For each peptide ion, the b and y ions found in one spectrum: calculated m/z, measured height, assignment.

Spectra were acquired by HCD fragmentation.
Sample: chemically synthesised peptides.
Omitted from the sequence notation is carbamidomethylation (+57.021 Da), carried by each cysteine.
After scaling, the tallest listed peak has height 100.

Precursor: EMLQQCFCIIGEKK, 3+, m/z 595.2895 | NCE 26
762.389 (I=100) [y12^2]
641.818 (I=71) [y10^2]
705.847 (I=68) [y11^2]
577.788 (I=44) [y9^2]
461.272 (I=26) [y4]
574.356 (I=21) [y5]
147.113 (I=16) [y1]
275.208 (I=15) [y2]
687.440 (I=14) [y6]
261.090 (I=14) [b2]
847.471 (I=10) [y7]
497.773 (I=10) [y8^2]
1154.570 (I=8) [y9]
994.539 (I=8) [y8]
424.239 (I=7) [y7^2]
231.140 (I=4) [y4^2]
287.682 (I=3) [y5^2]
827.909 (I=3) [y13^2]
1282.628 (I=3) [y10]
374.174 (I=2) [b3]

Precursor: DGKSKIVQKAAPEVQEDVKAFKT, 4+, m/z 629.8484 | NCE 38
120.066 (I=100) [y1]
676.880 (I=82) [b13^2]
629.362 (I=53) [b6]
248.160 (I=47) [y2]
563.833 (I=45) [b11^2]
594.361 (I=40) [y5]
728.430 (I=32) [b7]
388.183 (I=31) [b4]
516.278 (I=31) [b5]
612.359 (I=31) [b12^2]
528.314 (I=29) [b10^2]
856.489 (I=26) [b8]
695.864 (I=23) [y12^2]
937.499 (I=22) [y8]
466.266 (I=22) [y4]
1126.658 (I=20) [b11]
693.429 (I=20) [y6]
726.414 (I=20) [b14^2]
301.151 (I=18) [b3]
395.229 (I=16) [y3]
451.589 (I=16) [b13^3]
808.456 (I=16) [y7]
492.795 (I=14) [b9^2]
790.444 (I=14) [b15^2]
173.056 (I=14) [b2]
1065.557 (I=14) [y9]
408.575 (I=12) [b12^3]
484.612 (I=10) [b14^3]
1055.621 (I=9) [b10]
912.479 (I=9) [b17^2]
710.404 (I=9) [y19^3]
469.253 (I=6) [y8^2]

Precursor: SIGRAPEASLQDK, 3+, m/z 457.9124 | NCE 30
586.307 (I=100) [y11^2]
262.140 (I=7) [y2]
590.314 (I=6) [y5]
661.352 (I=6) [y6]
201.123 (I=6) [b2]
782.416 (I=5) [b8]
147.113 (I=5) [y1]
642.849 (I=4) [y12^2]
711.378 (I=4) [b7]
503.282 (I=3) [y4]
390.198 (I=3) [y3]
887.447 (I=2) [y8]
444.227 (I=2) [y8^2]
485.283 (I=2) [b5]
958.484 (I=1) [y9]
790.394 (I=1) [y7]
391.711 (I=1) [b8^2]
414.246 (I=1) [b4]
356.193 (I=1) [b7^2]
869.448 (I=1) [b9]
557.796 (I=1) [y10^2]
243.145 (I=1) [b5^2]
479.746 (I=1) [y9^2]

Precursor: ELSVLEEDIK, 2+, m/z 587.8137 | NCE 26
746.393 (I=100) [y6]
932.494 (I=67) [y8]
633.309 (I=45) [y5]
243.134 (I=20) [b2]
845.461 (I=20) [y7]
504.266 (I=13) [y4]
260.197 (I=10) [y2]
147.113 (I=6) [y1]
330.166 (I=5) [b3]
375.224 (I=4) [y3]
373.700 (I=3) [y6^2]
429.234 (I=3) [b4]
466.750 (I=3) [y8^2]
423.234 (I=3) [y7^2]
523.292 (I=1) [y9^2]
1045.578 (I=1) [y9]
915.431 (I=1) [b8]
542.318 (I=1) [b5]

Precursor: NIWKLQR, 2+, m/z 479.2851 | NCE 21
730.436 (I=100) [y5]
365.722 (I=49) [y5^2]
228.134 (I=39) [b2]
544.357 (I=28) [y4]
416.262 (I=22) [y3]
422.264 (I=16) [y6^2]
414.214 (I=10) [b3]
303.178 (I=7) [y2]
175.119 (I=7) [y1]
655.393 (I=3) [b5]
783.451 (I=3) [b6]
542.309 (I=1) [b4]

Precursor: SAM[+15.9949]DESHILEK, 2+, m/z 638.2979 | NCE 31
559.263 (I=100) [y9^2]
970.484 (I=66) [y8]
147.113 (I=65) [y1]
726.414 (I=43) [y6]
159.076 (I=41) [b2]
389.239 (I=37) [y3]
594.782 (I=31) [y10^2]
855.457 (I=25) [y7]
276.155 (I=24) [y2]
887.356 (I=24) [b8]
502.324 (I=18) [y4]
1117.519 (I=17) [y9]
1129.483 (I=15) [b10]
1000.440 (I=14) [b9]
306.112 (I=12) [b3]
774.272 (I=11) [b7]
639.382 (I=10) [y5]

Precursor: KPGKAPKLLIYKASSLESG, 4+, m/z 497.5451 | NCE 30
163.071 (I=100) [y2]
467.316 (I=24) [b9^2]
523.858 (I=21) [b10^2]
605.390 (I=15) [b11^2]
410.774 (I=15) [b8^2]
848.530 (I=14) [b16^2]
609.036 (I=12) [b17^3]
354.232 (I=10) [b7^2]
411.271 (I=10) [b4]
704.956 (I=10) [b13^2]
528.328 (I=9) [b15^3]
566.022 (I=9) [b16^3]
226.155 (I=8) [b2]
669.437 (I=8) [b12^2]
791.988 (I=7) [b15^2]
748.472 (I=5) [b14^2]
707.456 (I=4) [b7]
579.361 (I=4) [b6]
482.309 (I=4) [b5]
499.317 (I=3) [b14^3]
283.176 (I=3) [b3]
470.306 (I=2) [b13^3]
820.540 (I=2) [b8]
292.114 (I=2) [y3]
290.184 (I=1) [b6^2]